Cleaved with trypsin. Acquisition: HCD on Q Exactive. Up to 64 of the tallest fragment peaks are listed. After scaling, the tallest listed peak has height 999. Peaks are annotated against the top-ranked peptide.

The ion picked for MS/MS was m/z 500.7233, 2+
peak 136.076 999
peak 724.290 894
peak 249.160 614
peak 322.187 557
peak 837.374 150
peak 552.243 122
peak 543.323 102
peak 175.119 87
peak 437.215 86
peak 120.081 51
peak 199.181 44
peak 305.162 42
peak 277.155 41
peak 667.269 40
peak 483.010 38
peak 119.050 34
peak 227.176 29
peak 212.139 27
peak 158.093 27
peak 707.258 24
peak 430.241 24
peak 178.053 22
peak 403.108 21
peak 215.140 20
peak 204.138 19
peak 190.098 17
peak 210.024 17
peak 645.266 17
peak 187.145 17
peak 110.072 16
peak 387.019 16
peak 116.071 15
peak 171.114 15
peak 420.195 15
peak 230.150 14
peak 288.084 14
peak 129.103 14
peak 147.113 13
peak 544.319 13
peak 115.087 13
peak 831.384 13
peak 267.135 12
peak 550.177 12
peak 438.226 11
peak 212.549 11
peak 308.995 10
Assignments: 175.119 is y1, 322.187 is y2, 437.215 is y3, 552.243 is y4, 667.269 is y5, 724.290 is y6, 837.374 is y7, 277.155 is b2, 158.093 is y1-NH3, 305.162 is y2-NH3, 707.258 is y6-NH3, 249.160 is a2, 171.114 is int IG, 288.084 is int GDD, 403.108 is int GDDD, 120.081 is immonium F, 136.076 is immonium Y
Candidate: YIGDDDFR, probability 0.99
Formula: C44H61N11O16 | Bonds covered: 7 of 7 | Residues the ladder does not order: none